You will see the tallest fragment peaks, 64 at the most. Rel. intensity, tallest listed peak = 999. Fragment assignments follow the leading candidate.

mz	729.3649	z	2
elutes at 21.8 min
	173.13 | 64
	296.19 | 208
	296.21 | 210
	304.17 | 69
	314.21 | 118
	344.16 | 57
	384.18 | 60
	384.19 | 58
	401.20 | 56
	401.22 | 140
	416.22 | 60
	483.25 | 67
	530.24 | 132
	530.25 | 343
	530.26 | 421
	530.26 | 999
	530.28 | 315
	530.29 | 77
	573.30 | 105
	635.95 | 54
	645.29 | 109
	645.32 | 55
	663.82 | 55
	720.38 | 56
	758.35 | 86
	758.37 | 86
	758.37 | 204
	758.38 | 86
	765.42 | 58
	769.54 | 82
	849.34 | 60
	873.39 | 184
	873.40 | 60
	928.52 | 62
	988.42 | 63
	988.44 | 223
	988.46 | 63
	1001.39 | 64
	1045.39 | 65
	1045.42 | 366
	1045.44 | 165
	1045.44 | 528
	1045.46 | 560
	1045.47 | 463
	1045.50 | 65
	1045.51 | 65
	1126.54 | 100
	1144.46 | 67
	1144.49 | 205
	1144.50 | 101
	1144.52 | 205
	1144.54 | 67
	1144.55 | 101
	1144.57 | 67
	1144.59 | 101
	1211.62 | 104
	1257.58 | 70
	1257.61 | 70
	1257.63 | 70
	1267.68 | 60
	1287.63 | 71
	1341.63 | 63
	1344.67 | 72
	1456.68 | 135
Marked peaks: 173.13: a2+, 296.19: b3-H2O+, 530.26: y4+, 645.29: y5+, 663.82: y12-H2O++, 758.37: y6+, 873.40: y7+, 988.42: y8+, 1045.44: y9+, 1144.52: y10+, 1257.61: y11+
What it could be:
  ISLVGDDLDPERE [high]
PTMs: none | Chemical formula: C61H100N16O25 | Monoisotopic mass: 1456.7046 Da | Share of listed intensity explained: 20% | Backbone bonds with an ion: 8 of 12 | From protein: Calsyntenin-3 (CLSTN3, Q9BQT9) | Protein positions: 710-722 | Organism: Homo sapiens | Residues the ladder does not order: I1-S2, P10-E13

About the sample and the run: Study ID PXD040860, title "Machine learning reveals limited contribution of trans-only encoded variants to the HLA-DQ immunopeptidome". Sampled organism(s): Homo sapiens. Sample conditions: run type: fraction series; strain: IHW09023; material: HLA-homozygous B lymphoblastoid cells; medium: RPMI with 15% fetal bovine serum and sodium pyruvate; extract: HLA-DQ-bound peptides (SPVL3 antibody affinity eluate); fraction: RP-HPLC fraction 21. Was there a digestion step? No, the peptides were measured without protease treatment. MS used: TripleTOF 5600.